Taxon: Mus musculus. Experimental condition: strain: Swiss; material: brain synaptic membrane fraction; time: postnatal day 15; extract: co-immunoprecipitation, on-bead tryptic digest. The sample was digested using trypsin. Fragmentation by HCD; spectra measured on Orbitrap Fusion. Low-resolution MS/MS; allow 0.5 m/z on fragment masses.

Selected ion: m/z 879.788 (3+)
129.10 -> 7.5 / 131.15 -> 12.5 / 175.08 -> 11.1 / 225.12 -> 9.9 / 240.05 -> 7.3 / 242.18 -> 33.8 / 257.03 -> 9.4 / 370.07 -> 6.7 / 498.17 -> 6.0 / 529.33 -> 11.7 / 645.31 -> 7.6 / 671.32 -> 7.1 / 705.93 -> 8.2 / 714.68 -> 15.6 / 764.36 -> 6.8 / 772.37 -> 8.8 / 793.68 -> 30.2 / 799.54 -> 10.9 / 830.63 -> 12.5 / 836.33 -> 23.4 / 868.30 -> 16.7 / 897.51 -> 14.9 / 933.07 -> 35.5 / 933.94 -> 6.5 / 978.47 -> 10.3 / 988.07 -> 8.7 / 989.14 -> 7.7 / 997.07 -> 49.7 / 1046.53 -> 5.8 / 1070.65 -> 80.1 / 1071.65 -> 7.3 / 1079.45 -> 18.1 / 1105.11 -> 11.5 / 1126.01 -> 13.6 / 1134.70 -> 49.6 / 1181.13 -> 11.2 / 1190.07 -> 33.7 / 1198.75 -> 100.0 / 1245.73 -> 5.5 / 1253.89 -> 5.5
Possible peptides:
1) LQQQFQAESARLQAEHQDQLLR [90%]
Chemical formula: C112H181N37O37; Matched intensity: 66%; Cleavages seen: 9 of 21; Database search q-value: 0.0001; Measured neutral mass: 2636.342 Da; Residues whose order the peaks leave open: L1-Q2, E8-H16, Q17-D18, Q19-L21
Marked peaks: y(1) at 175.08, b(2)-17 at 225.12, b(2) at 242.18, b(3) at 370.07, b(4) at 498.17, y(4) at 529.33, b(5) at 645.31, y(6) at 772.37, y(20)^3+ at 799.54, y(21)-18^3+ at 836.33, y(15)^2+ at 897.51, y(16)^2+ at 933.07, y(17)-18^2+ at 988.07, y(17)^2+ at 997.07, y(18)^2+ at 1070.65, y(19)-17^2+ or y(19)-18^2+ at 1126.01, y(19)^2+ at 1134.70, y(20)^2+ at 1198.75, y(21)-18^2+ at 1253.89